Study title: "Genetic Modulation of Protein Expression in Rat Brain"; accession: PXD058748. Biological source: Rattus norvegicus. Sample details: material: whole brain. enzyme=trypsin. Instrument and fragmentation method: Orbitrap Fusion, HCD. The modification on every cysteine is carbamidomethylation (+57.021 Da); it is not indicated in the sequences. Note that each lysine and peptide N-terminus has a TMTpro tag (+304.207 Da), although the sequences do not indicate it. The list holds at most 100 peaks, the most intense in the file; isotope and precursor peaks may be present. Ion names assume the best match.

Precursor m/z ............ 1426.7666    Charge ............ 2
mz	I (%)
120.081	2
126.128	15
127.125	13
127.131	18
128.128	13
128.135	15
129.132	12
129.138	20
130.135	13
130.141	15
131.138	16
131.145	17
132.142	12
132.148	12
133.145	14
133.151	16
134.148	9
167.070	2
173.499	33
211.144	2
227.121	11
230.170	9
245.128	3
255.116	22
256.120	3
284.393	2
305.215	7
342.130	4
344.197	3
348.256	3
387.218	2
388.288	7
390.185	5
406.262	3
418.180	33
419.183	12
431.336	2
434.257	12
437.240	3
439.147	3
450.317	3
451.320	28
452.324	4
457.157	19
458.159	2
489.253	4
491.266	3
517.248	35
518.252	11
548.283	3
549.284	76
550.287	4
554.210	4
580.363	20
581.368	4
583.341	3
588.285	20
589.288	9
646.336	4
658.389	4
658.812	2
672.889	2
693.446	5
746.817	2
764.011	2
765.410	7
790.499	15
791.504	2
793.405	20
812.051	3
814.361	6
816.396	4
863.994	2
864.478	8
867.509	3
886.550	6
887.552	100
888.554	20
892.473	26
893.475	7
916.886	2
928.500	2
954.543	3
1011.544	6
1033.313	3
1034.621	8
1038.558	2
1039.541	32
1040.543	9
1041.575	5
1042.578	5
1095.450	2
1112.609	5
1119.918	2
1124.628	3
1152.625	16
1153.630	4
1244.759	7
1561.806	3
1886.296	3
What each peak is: 887.552 y5+, 549.284 b2+, 1039.541 b6+, 451.320 y1+, 892.473 b5+, 888.554 y5+ 13C, 793.405 b4+, 129.138 reporter ion, 580.363 y2+, 457.157 internal PEDD, 127.131 reporter ion, 131.145 reporter ion, 131.138 reporter ion, 133.151 reporter ion, 1152.625 b7+, 128.135 reporter ion, 130.141 reporter ion, 126.128 reporter ion, 790.499 y4+, 133.145 reporter ion, 128.128 reporter ion, 127.125 reporter ion, 130.135 reporter ion, 434.257 b1+, 132.148 reporter ion, 129.132 reporter ion, 132.142 reporter ion, 1040.543 b6+ 13C, 134.148 reporter ion, 864.478 a5+, 1034.621 y6+, 765.410 a4+, 893.475 b5+ 13C, 305.215 cleaved tag, 1244.759 y8+, 1011.544 a6+, 693.446 y3+, 550.287 b2+ 13C, 554.210 internal PEDDP, 581.368 y2+ 13C, 342.130 internal PED, 646.336 b3+, 452.324 y1+ 13C, 1153.630 b7+ 13C, 437.240 internal PPIE, 491.266 internal PFVF, 344.197 internal PFV, 1124.628 a7+, 406.262 a1+, 245.128 internal PF, 211.144 internal IP, 791.504 y4+ 13C, 458.159 internal PEDD 13C, 120.081 imm. F
Likeliest peptide: EDPFVFIPEDDPLFPPIEK 0.99
Modifications: only the fixed ones
Chemical formula: C124[13C]14H204N22[15N]4O38
Monoisotopic mass: 2851.5181 Da
Intensity explained: 70%
Backbone bonds with an ion: 14 of 18
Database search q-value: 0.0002
Protein: tRNA (cytosine(34)-C(5))-methyltransferase (Nsun2, D4A3S8)
Measured neutral mass: 2851.519 Da